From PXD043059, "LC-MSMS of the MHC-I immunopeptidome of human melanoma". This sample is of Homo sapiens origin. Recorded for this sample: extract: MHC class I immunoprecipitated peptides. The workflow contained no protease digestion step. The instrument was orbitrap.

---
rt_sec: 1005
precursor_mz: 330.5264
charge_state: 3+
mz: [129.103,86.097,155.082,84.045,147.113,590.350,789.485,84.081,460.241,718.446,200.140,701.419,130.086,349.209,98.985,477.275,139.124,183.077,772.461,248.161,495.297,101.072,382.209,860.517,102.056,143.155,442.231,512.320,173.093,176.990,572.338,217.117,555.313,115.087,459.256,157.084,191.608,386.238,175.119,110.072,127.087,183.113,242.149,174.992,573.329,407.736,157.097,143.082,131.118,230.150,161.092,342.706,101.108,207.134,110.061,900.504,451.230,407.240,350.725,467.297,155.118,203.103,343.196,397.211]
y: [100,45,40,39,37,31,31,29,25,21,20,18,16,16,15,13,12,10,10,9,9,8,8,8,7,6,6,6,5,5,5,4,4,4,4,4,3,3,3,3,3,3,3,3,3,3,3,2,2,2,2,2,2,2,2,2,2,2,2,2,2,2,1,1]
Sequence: EAAKLQTTK, probability 0.99
Formula: C42H76N12O15
Monoisotopic mass: 988.5553 Da
Error: +2.1 ppm
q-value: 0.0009
Source protein: RNA-binding protein 28 (RBM28, Q9NW13)
Taxon: Homo sapiens
Order taken from the database: L5-Q6
Peak identities: 129.103 is y1-H2O; 86.097 is imm L/I; 84.045 is imm E-H2O; 147.113 is y1; 590.350 is y5; 789.485 is y7; 84.081 is imm K-NH3; 460.241 is y4-NH3; 718.446 is y6; 200.140 is int(AK); 701.419 is y6-NH3; 130.086 is y1-NH3; 349.209 is y3; 183.077 is b2-H2O; 772.461 is y7-NH3; 248.161 is y2; 495.297 is b5-H2O; 101.072 is imm Q; 382.209 is b4-H2O; 860.517 is y8; 102.056 is a1; 173.093 is a2; 572.338 is y5-H2O; 115.087 is int(AA-CO); 459.256 is y4-H2O; 191.608 is b4-H2O++; 386.238 is y7-H2O++; 242.149 is int(LQ); 573.329 is y5-NH3; 143.082 is int(AA); 230.150 is y2-H2O; 101.108 is imm K; 350.725 is y6-H2O++; 203.103 is int(TT); 343.196 is int(LQT)